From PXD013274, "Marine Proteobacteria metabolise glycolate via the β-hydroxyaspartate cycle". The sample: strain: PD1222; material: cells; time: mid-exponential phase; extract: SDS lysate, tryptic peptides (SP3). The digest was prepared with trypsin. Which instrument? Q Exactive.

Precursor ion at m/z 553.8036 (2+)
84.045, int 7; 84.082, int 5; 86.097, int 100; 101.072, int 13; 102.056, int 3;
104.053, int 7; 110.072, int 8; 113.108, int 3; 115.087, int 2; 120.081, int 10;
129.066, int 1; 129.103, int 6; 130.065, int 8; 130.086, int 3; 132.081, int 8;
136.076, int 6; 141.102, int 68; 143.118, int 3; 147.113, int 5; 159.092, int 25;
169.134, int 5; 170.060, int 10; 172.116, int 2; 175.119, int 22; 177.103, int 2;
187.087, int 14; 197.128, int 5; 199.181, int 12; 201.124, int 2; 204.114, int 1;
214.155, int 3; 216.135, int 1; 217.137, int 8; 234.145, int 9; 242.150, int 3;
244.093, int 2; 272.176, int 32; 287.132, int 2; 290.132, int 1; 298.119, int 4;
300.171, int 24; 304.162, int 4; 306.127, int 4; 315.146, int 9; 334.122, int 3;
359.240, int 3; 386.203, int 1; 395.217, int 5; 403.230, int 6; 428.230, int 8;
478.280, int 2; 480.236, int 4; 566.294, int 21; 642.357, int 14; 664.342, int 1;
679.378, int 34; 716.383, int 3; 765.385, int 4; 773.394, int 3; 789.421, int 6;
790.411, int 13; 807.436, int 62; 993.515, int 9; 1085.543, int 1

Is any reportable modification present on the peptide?
Nope.

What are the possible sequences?
  IWQIYVER (prob. 0.99)

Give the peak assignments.
84.045: immonium E-H2O; 86.097: immonium L/I; 101.072: immonium Q; 102.056: immonium E; 136.076: immonium Y; 159.092: immonium W; 175.119: y1; 214.155: internal-QI-CO; 242.150: internal-QI; 272.176: a2; 287.132: y2-NH3; 300.171: b2; 304.162: y2; 315.146: internal-WQ; 386.203: y3-NH3; 395.217: y6-H2O++; 403.230: y3; 428.230: b3; 566.294: y4; 679.378: y5; 789.421: y6-H2O; 790.411: y6-NH3; 807.436: y6; 993.515: y7

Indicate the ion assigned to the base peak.
m/z 86.097 is identified as immonium L/I, representing the immonium ion of leucine or isoleucine.